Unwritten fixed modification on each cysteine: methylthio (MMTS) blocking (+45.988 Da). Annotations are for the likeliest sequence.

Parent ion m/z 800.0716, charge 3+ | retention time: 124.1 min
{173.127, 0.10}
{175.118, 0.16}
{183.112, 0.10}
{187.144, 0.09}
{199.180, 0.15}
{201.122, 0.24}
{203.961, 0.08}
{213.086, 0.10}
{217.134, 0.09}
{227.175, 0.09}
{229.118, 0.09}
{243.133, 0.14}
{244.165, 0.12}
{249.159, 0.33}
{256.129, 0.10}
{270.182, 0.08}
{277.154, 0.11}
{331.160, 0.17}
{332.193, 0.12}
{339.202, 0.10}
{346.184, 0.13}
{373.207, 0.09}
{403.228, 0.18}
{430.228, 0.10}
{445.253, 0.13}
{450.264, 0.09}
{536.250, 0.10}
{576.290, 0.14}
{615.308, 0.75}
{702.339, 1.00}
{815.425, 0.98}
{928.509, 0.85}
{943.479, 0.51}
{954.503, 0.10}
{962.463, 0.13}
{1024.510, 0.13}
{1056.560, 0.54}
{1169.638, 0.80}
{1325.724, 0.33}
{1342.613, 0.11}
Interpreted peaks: 332.193 -> y(4)+, 403.228 -> y(5)+ +A, 615.308 -> y(7)+ +PD, 702.339 -> y(8)+ +S, 815.425 -> y(9)+ +I, 928.509 -> y(10)+ +I, 277.154 -> b(2)+ +YI, 1024.510 -> b(8)+, 201.122 -> y(2)-NH3+, 249.159 -> a(2)+, 199.180 -> int II-CO, 213.086 -> int PD, 227.175 -> int II
Plausible peptides: {"YIKENVNYMDSIIISPDAGGAK": "very likely, 90%"}
Modified residues: none
Elemental formula: C106H168N26O35S
Mass error: +1.8 ppm
Source protein: Ribose-phosphate pyrophosphokinase 3 (PRS3, P38689)
Organism: Saccharomyces cerevisiae
Measured neutral mass: 2397.193 Da

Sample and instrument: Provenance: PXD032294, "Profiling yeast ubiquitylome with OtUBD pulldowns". The sample was obtained from Saccharomyces cerevisiae. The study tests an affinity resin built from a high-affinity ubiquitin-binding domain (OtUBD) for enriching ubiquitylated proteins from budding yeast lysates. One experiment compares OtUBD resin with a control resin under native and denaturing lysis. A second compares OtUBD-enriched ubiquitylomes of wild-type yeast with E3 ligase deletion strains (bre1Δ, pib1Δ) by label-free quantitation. Experimental condition: material: whole cell lysate, affinity pulldown eluate; medium: YPD; time: mid-exponential phase. The peptides result from digestion with trypsin. The mass spectrometer used for acquisition was Q Exactive.